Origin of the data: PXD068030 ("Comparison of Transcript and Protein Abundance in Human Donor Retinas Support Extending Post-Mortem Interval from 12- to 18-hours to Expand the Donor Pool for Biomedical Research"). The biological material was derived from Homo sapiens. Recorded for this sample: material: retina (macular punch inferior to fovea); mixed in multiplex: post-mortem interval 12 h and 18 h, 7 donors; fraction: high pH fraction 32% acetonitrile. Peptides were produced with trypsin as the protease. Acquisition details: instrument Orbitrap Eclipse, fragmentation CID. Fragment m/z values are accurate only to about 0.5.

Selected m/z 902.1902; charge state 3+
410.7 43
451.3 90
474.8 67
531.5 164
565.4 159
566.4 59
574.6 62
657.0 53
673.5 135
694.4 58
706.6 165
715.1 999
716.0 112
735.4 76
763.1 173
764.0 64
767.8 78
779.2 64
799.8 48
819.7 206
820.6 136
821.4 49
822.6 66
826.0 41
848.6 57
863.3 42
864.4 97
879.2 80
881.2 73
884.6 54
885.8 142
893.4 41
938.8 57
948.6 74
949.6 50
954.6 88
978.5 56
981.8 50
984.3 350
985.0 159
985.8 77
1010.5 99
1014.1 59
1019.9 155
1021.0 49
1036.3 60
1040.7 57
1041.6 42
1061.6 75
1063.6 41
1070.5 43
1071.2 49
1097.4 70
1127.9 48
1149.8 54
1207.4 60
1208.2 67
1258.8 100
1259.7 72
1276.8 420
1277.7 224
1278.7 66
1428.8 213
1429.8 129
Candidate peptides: {"[+304.2071]-IGVVFQISQPPEQELGINK[+304.2071]": "99%"}
Modified residues: a TMTpro tag on the N-terminus and a TMTpro tag on K19 | Chemical formula: C111[13C]14H204N26[15N]4O35 | Monoisotopic mass: 2703.5456 Da | Bond coverage: 11 of 18 | From protein: Brefeldin A-inhibited guanine nucleotide-exchange protein 1 (ARFGEF1, Q9Y6D6)
Explained peaks: y1 at 451.3 | y2 at 565.4 | y4 at 735.4 | y5 at 848.6 | y10 at 1428.8 | y10++ at 715.1 | y11++ at 779.2 | y12++ at 822.6 | y13++ at 879.2 | b4 at 673.5 | b6 at 948.6 | b7 at 1061.6 | b7++ at 531.5 | b9 at 1276.8 | b13++ at 864.4 | b16++ at 1014.1 | b9-H2O at 1258.8 | y2 iso1 at 566.4 | b6 iso1 at 949.6 | b9 iso1 at 1277.7 | y10 iso1 at 1429.8